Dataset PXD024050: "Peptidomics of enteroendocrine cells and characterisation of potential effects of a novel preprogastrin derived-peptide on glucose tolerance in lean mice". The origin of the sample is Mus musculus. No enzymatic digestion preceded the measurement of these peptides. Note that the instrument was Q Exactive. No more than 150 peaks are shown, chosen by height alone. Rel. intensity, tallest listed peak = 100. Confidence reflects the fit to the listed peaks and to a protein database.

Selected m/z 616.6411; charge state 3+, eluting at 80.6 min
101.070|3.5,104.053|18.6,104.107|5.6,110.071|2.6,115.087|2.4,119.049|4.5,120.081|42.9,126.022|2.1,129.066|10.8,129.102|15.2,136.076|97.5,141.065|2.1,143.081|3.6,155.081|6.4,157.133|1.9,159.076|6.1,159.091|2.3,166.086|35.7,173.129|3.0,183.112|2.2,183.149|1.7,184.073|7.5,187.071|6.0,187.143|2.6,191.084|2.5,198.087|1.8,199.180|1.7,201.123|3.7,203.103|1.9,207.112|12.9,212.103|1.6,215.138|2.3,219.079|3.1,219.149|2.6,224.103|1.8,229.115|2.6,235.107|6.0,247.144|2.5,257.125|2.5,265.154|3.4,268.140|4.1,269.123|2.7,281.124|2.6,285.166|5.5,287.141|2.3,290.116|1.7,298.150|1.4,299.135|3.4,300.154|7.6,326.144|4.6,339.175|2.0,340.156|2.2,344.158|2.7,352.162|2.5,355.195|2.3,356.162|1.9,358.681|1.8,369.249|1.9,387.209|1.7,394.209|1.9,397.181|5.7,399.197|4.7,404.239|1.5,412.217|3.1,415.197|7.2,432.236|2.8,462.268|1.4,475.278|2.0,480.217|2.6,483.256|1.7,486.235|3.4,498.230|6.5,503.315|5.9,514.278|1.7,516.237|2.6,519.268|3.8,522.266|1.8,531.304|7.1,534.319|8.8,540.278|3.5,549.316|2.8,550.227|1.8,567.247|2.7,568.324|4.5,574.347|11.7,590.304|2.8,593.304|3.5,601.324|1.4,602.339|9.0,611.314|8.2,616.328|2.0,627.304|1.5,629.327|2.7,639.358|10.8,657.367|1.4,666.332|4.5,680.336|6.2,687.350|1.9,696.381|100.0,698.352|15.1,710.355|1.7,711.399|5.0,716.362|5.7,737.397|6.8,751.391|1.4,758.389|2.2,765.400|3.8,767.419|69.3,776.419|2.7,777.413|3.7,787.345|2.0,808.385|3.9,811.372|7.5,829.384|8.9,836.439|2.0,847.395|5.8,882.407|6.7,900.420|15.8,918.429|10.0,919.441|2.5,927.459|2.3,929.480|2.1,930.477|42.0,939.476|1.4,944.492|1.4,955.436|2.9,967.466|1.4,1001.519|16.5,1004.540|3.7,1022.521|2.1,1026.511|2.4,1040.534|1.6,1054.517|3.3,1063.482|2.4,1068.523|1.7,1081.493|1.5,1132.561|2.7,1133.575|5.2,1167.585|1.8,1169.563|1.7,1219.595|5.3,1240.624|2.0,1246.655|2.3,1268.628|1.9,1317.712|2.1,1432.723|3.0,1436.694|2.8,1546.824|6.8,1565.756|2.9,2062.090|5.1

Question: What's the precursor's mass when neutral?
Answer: 1846.901 Da, found by subtracting 1.00728 from the m/z and multiplying the difference by 3.

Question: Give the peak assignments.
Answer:
mz,ion
696.381,y6+
136.076,immonium Y
767.419,y7+
120.081,immonium F
930.477,y8+
166.086,y1+
104.053,immonium M
1001.519,y9+
900.420,b11-H2O+
698.352,b9-H2O+
207.112,int(AY-CO)
639.358,y5+
129.066,b2+
918.429,b11+
829.384,b10-H2O+
611.314,b8-H2O+
415.197,b6+
498.230,b7-H2O+
159.076,int(SA)
235.107,int(AY)
847.395,b10+
397.181,b6-H2O+
716.362,b9+
285.166,int(GAR)
1219.595,y11+
326.144,b5-H2O+
568.324,y4+
201.123,int(LS)
101.070,a2+
265.154,y2+
412.217,y3+
219.079,int(SM)
173.129,int(LS-CO)
1565.756,b17-H2O+
432.236,int(GARF)
1436.694,b16+
344.158,b5+
629.327,b8+
1132.561,y10+
187.143,int(TL-CO)
516.237,b7+
247.144,y2-H2O+
191.084,int(SM-CO)
257.125,b4+
1063.482,b12-H2O+
215.138,int(TL)
183.112,int(LS-H2O)
141.065,int(SA-H2O)
394.209,y3-H2O+
290.116,int(SMA)
1081.493,b12+

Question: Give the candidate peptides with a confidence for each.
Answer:
  AGAGSATLSMAYAGARFVF 0.99

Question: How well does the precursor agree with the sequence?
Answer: That is an error of -1.2 ppm, since the calculated m/z is 616.6418.

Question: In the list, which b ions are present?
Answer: b2, b4, b5, b6, b7, b8, b9, b10, b11, b12 and b16.

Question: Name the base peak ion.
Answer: The ion y6+ gives the peak at m/z 696.381; it corresponds to the last 6 residues (GARFVF), charge 1+.